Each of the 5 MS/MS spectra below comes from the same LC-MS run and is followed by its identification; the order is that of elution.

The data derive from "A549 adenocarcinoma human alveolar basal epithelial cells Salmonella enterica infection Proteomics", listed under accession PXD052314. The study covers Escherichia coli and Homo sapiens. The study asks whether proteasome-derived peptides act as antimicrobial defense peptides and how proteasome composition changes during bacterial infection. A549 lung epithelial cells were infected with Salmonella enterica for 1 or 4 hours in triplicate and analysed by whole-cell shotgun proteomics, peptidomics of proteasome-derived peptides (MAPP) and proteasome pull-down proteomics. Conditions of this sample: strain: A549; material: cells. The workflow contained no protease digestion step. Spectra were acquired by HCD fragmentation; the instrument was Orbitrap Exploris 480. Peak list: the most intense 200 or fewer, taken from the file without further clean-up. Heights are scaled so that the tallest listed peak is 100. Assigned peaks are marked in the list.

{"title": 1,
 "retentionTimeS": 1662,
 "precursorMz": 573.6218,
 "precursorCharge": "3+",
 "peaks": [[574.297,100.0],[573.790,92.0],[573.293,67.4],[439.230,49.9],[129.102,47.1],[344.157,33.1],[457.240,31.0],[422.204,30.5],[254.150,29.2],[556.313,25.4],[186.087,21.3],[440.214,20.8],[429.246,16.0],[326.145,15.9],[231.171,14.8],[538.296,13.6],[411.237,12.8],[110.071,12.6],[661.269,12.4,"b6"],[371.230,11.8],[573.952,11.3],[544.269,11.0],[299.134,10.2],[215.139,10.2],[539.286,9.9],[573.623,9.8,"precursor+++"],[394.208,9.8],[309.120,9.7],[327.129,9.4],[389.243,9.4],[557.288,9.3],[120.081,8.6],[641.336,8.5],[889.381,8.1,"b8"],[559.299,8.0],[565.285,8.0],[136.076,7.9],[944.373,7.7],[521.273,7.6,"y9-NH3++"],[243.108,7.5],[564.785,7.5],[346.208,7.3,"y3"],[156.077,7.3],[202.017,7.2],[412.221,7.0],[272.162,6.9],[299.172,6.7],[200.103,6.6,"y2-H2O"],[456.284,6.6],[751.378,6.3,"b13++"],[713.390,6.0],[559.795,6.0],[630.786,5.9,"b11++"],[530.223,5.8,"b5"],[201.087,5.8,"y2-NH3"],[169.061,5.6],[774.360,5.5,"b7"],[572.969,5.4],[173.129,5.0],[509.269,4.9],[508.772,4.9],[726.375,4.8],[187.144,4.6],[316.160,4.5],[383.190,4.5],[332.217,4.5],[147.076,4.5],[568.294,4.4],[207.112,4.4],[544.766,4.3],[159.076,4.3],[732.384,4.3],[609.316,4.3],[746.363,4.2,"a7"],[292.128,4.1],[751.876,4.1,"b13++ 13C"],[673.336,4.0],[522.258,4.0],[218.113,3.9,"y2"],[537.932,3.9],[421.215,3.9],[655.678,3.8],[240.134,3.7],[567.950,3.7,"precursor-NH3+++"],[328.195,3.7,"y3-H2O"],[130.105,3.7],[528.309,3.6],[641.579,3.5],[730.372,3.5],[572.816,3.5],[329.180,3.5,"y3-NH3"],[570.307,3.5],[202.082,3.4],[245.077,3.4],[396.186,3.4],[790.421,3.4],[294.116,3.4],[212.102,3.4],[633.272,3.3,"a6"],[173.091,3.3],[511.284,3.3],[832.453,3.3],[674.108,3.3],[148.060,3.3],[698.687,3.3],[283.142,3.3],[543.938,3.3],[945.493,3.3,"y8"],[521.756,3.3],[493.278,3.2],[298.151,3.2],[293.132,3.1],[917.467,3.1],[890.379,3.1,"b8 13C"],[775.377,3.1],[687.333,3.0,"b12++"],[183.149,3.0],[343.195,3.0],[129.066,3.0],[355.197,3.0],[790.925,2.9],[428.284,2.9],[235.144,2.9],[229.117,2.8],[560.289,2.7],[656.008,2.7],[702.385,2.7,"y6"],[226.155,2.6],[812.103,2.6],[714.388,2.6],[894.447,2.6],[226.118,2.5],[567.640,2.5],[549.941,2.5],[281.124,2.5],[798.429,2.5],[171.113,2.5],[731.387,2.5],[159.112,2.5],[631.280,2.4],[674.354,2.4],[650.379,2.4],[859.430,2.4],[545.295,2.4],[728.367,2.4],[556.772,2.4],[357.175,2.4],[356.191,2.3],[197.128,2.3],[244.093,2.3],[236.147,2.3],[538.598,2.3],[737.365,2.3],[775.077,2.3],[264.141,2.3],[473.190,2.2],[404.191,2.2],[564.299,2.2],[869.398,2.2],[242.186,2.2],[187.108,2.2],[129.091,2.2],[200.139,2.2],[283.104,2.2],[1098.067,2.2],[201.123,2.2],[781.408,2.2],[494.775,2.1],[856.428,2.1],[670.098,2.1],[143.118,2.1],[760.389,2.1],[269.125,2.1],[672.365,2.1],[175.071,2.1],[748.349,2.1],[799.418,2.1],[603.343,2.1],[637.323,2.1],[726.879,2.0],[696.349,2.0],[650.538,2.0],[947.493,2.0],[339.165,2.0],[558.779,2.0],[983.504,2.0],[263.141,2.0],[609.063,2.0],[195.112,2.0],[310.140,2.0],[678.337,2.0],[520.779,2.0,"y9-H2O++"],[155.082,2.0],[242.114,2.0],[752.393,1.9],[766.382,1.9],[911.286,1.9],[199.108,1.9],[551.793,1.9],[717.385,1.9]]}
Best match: RDNSGMIDKNELKQA
Match confidence: 90%
Taxon: Homo sapiens

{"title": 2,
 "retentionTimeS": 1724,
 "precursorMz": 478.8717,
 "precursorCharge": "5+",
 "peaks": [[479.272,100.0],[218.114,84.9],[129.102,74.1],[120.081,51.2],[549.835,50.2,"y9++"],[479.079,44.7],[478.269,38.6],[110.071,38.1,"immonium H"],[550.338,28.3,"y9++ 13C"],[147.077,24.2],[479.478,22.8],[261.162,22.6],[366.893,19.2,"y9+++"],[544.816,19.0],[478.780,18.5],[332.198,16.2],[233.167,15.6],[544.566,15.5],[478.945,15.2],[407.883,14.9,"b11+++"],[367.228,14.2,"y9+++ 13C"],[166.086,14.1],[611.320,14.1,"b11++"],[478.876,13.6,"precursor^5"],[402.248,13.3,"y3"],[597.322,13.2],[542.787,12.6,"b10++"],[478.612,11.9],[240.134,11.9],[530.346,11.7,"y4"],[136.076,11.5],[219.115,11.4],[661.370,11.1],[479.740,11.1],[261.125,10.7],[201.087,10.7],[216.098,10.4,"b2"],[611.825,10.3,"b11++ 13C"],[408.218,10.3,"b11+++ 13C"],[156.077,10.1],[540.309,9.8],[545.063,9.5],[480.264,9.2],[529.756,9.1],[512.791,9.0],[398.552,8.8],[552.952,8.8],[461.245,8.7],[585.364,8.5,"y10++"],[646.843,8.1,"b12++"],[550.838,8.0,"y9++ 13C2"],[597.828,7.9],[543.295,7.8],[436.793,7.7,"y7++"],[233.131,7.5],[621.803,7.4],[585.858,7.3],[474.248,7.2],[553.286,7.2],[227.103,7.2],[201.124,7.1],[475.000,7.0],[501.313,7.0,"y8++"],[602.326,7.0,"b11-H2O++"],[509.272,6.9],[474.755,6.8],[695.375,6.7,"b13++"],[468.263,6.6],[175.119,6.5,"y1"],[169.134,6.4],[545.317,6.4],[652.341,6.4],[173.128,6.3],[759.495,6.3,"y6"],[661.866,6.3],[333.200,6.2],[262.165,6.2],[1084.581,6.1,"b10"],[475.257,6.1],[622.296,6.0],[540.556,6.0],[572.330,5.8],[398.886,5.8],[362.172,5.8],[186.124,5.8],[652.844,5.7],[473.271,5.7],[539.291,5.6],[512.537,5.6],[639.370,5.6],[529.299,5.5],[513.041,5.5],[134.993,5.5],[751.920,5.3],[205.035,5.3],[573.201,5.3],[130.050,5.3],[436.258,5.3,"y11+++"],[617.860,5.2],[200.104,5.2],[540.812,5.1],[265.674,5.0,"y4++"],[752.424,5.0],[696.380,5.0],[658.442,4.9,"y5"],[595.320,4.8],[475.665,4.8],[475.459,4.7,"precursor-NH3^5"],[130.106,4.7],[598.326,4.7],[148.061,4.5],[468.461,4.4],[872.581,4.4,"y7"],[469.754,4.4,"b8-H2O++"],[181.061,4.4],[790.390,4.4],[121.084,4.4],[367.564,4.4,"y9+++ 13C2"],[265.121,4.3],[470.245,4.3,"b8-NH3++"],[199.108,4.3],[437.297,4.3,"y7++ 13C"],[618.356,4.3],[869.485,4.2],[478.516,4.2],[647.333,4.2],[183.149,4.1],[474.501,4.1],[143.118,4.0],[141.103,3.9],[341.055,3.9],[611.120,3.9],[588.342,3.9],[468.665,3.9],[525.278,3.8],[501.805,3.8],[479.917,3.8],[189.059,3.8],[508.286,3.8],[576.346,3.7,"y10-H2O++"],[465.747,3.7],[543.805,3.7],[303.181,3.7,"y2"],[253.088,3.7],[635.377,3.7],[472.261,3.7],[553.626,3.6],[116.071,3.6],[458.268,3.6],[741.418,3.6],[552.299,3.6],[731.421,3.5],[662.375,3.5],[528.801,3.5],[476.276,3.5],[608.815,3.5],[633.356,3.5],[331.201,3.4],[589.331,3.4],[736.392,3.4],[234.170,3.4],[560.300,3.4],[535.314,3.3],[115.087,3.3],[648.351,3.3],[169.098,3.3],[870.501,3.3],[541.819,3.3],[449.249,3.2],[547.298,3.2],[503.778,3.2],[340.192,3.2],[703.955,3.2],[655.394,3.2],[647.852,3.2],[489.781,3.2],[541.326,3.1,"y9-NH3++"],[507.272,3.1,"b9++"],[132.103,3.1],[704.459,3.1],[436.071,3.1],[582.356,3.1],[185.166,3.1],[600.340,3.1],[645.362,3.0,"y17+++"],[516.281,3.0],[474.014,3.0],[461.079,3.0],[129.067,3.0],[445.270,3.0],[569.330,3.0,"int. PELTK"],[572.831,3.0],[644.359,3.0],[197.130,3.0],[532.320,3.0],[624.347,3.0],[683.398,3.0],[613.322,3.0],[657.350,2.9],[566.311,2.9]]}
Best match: SQKIDRLDGAHAPELTKKVQR
Match confidence: 99%
Taxon: Homo sapiens

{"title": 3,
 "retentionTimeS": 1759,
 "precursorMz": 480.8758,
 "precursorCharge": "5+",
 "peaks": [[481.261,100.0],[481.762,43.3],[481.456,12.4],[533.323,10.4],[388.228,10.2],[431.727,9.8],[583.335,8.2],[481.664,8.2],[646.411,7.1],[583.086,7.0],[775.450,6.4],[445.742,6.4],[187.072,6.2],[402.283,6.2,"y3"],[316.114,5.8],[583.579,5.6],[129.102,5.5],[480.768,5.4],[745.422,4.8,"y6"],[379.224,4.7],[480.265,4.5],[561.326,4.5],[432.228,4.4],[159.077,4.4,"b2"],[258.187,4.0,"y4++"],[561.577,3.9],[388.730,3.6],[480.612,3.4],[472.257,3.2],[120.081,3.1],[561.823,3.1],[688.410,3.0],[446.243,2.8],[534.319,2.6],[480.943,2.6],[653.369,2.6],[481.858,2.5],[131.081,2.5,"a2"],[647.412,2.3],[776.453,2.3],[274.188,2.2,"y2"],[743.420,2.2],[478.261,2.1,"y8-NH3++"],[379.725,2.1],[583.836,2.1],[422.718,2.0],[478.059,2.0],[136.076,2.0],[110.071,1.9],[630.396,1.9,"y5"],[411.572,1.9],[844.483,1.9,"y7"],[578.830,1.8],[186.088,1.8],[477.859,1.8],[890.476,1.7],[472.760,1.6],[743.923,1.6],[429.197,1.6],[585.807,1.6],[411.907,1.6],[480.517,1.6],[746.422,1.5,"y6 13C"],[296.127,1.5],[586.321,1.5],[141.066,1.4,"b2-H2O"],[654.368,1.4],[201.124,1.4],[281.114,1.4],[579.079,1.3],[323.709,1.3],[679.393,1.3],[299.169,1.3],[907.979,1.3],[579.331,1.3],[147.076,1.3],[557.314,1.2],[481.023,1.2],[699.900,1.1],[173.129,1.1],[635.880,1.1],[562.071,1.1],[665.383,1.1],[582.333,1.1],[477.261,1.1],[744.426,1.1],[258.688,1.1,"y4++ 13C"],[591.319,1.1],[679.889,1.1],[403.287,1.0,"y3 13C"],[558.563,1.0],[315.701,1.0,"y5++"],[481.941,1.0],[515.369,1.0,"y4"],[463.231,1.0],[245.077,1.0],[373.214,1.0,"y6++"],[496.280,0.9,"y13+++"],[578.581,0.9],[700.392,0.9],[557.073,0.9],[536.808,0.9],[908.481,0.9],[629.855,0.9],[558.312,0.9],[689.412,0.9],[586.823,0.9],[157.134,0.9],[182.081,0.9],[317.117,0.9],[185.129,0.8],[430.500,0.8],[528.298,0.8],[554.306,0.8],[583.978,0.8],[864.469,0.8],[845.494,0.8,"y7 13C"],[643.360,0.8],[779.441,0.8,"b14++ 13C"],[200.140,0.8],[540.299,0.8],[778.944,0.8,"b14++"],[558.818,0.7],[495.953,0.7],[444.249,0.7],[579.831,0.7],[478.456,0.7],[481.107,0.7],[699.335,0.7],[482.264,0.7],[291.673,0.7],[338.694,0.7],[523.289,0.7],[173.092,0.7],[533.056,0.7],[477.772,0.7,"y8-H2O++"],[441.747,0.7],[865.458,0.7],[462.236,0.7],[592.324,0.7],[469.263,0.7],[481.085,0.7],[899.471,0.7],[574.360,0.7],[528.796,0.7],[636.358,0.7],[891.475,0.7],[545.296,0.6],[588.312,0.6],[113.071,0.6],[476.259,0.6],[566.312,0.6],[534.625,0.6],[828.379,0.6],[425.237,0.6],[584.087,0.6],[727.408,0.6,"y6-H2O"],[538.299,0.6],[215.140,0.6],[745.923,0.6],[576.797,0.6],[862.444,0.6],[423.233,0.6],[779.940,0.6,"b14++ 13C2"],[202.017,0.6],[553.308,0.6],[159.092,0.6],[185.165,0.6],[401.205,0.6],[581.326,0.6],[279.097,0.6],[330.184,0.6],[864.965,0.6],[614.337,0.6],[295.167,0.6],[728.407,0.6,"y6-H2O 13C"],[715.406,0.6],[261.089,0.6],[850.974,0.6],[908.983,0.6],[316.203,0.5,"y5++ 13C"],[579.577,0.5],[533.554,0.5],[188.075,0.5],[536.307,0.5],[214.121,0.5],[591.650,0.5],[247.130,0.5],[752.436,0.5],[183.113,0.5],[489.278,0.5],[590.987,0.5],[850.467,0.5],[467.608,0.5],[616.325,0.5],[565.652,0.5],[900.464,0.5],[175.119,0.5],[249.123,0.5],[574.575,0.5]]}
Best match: ASLVCRKRKGTEVQVDDIKRV
Match confidence: 90%
Taxon: Homo sapiens
Probable co-eluting peptide: ADELMKRV (2+, m/z 481.26): b2 187.072, b3 316.114, b4 429.197, y4 533.323, y5 646.411, y6 775.450, y7 890.476

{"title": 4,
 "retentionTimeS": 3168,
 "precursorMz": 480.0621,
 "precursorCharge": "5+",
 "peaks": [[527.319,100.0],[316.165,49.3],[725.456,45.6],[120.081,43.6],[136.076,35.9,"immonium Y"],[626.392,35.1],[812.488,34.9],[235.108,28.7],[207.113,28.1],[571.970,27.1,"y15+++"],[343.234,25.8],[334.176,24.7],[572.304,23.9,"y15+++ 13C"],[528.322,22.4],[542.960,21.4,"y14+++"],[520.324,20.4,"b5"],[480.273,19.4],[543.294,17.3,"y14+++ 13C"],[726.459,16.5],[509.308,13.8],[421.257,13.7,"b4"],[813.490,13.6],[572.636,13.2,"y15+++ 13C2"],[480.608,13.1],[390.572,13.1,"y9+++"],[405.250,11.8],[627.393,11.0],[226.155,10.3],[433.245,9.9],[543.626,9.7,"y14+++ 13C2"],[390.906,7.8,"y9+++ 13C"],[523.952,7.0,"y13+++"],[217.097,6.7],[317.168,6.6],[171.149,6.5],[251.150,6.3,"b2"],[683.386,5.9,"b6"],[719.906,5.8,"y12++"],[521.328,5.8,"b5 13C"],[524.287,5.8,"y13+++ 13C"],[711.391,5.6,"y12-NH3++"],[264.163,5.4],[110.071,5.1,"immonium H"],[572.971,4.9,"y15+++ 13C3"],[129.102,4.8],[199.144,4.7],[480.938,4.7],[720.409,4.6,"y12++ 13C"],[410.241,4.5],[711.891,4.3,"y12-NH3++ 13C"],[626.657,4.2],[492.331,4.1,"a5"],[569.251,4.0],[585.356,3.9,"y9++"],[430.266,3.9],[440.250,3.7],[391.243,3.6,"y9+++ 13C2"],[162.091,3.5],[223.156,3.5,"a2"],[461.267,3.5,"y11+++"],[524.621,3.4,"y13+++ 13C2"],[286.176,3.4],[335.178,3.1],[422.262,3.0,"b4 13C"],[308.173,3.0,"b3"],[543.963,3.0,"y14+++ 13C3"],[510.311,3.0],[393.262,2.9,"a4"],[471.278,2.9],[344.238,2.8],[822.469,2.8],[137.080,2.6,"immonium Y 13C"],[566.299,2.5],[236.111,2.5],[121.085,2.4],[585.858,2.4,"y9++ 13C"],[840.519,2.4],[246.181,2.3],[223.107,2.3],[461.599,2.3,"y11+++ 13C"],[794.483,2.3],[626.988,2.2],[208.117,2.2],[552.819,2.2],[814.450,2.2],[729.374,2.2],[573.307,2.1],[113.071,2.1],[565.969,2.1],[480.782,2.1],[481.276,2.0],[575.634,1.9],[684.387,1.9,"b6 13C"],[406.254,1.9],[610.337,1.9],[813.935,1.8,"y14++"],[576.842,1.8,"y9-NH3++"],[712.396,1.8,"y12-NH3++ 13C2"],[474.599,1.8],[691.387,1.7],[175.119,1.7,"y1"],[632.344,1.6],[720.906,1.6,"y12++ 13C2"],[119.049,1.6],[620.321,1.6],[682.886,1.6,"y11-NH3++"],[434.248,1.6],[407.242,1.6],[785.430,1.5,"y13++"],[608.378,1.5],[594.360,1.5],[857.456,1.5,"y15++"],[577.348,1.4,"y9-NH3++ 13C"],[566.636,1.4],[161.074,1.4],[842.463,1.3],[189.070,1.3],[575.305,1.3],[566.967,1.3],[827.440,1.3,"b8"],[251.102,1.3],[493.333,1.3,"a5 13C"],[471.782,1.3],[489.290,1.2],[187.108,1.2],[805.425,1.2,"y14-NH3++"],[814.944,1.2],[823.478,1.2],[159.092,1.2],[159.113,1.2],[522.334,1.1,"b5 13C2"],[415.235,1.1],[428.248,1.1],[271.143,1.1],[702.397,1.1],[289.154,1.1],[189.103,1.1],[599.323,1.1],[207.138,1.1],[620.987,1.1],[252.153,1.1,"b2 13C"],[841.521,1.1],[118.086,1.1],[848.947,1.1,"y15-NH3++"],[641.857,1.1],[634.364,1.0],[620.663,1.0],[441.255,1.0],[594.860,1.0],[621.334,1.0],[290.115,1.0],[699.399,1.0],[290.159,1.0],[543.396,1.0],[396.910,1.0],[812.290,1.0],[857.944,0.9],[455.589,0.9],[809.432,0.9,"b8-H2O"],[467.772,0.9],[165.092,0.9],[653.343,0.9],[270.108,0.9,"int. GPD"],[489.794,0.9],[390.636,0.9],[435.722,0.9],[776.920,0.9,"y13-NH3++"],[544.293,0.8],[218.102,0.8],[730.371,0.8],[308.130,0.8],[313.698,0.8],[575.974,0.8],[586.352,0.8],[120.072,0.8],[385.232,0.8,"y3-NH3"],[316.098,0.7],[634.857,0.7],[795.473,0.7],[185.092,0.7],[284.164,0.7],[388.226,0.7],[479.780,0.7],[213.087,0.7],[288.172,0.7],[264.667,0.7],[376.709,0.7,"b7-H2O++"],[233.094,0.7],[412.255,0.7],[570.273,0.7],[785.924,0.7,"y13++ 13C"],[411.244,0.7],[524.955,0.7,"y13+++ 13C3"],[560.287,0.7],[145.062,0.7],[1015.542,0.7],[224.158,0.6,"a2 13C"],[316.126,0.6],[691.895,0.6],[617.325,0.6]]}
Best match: HIGLVYSGMGPDYRVLVHRAR
Match confidence: 99%
Taxon: Homo sapiens
Probable co-eluting peptide: FSVVPSPKV (2+, m/z 480.28): y1 118.086, b2 235.108, y2 246.181, b3 334.176, y3 343.234, y4 430.266, b4 433.245, y5 527.319, b6 617.325, y7 725.456, y8 812.488

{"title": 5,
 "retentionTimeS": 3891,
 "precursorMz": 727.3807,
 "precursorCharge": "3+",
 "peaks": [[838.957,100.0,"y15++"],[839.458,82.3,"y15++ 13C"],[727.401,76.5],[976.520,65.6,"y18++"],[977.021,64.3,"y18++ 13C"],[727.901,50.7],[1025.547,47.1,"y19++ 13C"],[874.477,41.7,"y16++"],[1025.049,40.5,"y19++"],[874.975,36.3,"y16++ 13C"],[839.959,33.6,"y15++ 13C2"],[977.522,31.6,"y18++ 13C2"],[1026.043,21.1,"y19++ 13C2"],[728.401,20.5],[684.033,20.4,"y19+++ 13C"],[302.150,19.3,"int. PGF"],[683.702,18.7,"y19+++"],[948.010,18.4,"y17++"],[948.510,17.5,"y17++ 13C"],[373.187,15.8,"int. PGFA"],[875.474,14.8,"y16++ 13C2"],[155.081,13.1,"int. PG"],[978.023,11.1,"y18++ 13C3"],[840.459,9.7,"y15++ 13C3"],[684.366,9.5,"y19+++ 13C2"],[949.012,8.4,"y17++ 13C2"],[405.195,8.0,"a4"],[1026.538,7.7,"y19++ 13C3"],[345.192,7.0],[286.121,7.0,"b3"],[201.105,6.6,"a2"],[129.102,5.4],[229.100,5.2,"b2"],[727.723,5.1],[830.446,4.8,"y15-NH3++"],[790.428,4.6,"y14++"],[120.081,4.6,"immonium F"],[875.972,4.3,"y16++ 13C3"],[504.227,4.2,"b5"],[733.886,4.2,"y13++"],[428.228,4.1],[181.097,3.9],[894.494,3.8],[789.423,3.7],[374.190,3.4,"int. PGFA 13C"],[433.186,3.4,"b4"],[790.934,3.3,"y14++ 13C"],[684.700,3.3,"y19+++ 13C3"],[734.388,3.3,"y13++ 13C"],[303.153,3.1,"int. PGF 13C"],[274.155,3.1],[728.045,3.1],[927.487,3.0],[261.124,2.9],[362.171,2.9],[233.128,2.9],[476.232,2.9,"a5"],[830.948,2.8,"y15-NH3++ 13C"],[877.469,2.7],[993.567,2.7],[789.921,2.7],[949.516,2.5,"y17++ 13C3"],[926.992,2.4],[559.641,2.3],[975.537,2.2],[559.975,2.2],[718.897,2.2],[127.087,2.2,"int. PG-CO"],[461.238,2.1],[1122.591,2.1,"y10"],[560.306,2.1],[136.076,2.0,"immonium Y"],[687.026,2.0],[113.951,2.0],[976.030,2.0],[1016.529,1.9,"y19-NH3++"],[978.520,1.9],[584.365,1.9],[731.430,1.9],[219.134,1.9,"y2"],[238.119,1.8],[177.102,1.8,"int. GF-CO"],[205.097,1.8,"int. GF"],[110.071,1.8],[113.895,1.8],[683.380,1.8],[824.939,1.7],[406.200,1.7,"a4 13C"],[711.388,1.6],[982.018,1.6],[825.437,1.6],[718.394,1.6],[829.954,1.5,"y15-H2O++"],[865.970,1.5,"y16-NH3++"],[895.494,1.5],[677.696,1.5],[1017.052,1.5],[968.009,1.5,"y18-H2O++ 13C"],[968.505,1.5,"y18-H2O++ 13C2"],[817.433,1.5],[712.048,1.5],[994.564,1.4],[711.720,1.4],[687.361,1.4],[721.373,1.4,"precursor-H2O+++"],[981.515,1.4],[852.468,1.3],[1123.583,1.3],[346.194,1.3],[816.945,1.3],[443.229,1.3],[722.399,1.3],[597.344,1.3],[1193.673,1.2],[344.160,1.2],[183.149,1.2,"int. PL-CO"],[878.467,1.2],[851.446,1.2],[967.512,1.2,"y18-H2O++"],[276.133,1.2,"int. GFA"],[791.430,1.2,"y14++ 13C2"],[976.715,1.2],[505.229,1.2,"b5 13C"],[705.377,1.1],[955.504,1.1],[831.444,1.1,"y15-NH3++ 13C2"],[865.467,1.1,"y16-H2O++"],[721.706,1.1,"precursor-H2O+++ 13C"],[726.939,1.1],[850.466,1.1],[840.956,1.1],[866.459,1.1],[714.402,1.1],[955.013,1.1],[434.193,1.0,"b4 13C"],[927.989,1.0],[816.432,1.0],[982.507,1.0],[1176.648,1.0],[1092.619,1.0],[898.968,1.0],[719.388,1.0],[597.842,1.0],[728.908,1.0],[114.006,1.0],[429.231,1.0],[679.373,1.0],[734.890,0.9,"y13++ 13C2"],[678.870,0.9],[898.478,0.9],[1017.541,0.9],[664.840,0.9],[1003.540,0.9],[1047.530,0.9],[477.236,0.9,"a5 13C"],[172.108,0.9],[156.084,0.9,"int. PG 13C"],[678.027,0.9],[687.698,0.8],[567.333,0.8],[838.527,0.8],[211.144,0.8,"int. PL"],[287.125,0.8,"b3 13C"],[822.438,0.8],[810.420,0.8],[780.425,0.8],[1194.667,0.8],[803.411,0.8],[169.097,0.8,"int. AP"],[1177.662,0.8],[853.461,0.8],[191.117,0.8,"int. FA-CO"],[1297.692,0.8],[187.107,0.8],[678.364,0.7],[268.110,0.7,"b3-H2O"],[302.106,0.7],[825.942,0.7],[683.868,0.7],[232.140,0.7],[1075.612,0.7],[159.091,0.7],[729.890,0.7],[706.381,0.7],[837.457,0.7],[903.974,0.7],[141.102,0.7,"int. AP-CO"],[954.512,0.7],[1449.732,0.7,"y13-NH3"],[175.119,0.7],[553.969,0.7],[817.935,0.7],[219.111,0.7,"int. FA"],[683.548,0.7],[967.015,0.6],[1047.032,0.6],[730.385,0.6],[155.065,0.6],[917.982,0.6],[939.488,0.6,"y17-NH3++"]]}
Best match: MPGFAPLTSRGSQQYRALTV
Match confidence: 99%